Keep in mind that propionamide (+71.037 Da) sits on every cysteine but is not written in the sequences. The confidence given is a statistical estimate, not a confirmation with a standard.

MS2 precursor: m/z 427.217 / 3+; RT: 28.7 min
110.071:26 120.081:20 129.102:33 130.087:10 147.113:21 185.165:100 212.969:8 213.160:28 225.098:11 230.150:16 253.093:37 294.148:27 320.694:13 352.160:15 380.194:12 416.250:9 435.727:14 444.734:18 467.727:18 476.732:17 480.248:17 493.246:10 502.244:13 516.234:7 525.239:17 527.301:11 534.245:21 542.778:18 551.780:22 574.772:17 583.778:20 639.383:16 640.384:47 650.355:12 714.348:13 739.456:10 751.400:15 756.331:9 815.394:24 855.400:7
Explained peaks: 185.165 -> a2 | 253.093 -> int DH | 129.102 -> y1-H2O | 213.160 -> b2 | 294.148 -> y2 | 110.071 -> imm(H) | 815.394 -> y7 | 551.780 -> y10-CH4SO²⁺ | 147.113 -> y1 | 534.245 -> y9²⁺ | 120.081 -> imm(F) | 583.778 -> y10²⁺ | 467.727 -> y8-H2O²⁺ | 444.734 -> y8-CH4SO²⁺ | 525.239 -> y9-H2O²⁺ | 574.772 -> y10-H2O²⁺ | 476.732 -> y8²⁺ | 480.248 -> y4 | 230.150 -> y2-CH4SO | 751.400 -> y7-CH4SO | 352.160 -> int VDH | 714.348 -> y6 | 502.244 -> y9-CH4SO²⁺ | 650.355 -> y6-CH4SO | 225.098 -> int DH-CO | 130.087 -> y1-NH3 | 416.250 -> y4-CH4SO
Best candidate: IVDHTSFSVM(ox)K 0.99
Modifications: oxidation on M10
Explained intensity: 77%
Cleavages seen: 8 of 10
Neutral mass: 1278.629 Da
Order not shown by the fragments: S6-F7, S8-V9

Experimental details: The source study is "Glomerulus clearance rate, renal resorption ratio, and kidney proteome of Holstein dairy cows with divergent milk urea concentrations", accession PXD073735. The origin of the sample is Bos taurus. Sample conditions: strain: German Holstein; material: kidney cortex and medulla; medium: total mixed ration, 15% crude protein. Protein digestion was performed with trypsin. Data were collected on Q Exactive HF.